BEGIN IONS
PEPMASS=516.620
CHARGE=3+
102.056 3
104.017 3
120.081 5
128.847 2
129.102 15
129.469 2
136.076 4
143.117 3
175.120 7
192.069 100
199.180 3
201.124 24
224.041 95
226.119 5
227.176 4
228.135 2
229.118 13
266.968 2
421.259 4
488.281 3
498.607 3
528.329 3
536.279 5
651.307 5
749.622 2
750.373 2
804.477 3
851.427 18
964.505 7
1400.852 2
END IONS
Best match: VELNKLTVDDFVR 0.99
PTMs: none
Elemental formula: C69H114N18O22
Monoisotopic mass: 1546.8355 Da
Share of listed intensity explained: 27%
Bond coverage: 8 of 12
Protein match: ATP-dependent protease ATPase subunit ClpY (clpY, P39778)
Residues: 354-366
Taxon: Bacillus subtilis
Marked peaks: E immonium (102.06) | F immonium (120.08) | y1 (175.12) | a2 (201.12) | b2 (229.12) | y3 (421.26) | y4 (536.28) | y5 (651.31) | y6 (750.37) | y7 (851.43) | y8 (964.51)

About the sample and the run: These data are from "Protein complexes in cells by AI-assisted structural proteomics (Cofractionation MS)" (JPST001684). Source species: Bacillus subtilis subsp. subtilis str. 168. Digestion protease: trypsin. Instrument used: Q Exactive.